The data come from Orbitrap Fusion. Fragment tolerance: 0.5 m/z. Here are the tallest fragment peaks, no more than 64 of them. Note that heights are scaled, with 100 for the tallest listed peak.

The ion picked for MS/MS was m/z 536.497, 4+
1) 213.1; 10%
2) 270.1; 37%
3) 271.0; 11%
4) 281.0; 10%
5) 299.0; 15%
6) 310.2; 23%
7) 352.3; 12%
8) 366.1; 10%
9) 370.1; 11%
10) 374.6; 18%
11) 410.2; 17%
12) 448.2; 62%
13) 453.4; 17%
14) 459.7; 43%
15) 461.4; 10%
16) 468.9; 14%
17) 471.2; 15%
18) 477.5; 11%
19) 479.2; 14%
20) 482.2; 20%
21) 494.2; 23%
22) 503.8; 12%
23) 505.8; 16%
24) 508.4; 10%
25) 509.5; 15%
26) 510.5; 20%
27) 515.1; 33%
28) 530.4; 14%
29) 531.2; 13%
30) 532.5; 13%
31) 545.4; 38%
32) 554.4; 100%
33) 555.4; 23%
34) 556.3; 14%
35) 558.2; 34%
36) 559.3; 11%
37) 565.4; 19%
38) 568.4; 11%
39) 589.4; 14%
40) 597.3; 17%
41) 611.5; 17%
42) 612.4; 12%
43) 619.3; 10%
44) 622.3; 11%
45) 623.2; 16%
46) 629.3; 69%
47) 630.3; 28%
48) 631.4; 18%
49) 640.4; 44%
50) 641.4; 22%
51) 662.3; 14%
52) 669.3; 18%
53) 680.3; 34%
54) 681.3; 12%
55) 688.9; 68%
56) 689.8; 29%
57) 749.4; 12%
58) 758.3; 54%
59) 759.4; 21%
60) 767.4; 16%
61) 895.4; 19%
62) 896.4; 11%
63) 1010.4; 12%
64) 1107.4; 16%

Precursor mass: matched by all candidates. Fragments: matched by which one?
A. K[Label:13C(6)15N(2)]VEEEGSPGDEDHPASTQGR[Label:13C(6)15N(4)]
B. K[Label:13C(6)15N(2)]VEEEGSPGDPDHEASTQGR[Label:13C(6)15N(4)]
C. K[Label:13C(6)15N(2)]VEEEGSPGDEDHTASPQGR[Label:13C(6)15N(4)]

Answer: B

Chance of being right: 0.99
Fragment annotation:
  370.1 y3
  448.2 y8²⁺
  459.7 y13³⁺
  461.4 b9²⁺
  471.2 y4
  494.2 b4
  505.8 y9²⁺ or b14³⁺
  545.4 y10-H2O²⁺
  554.4 y10²⁺
  558.2 y5
  559.3 y5+i
  623.2 b5
  629.3 y6
  630.3 y6+i
  640.4 y12²⁺
  662.3 b6-H2O
  680.3 b6
  681.3 b6+i
  688.9 y13²⁺
  758.3 y7
  759.4 y7+i
  767.4 b7
  895.4 y8
  896.4 y8+i
  1010.4 y9
  1107.4 y10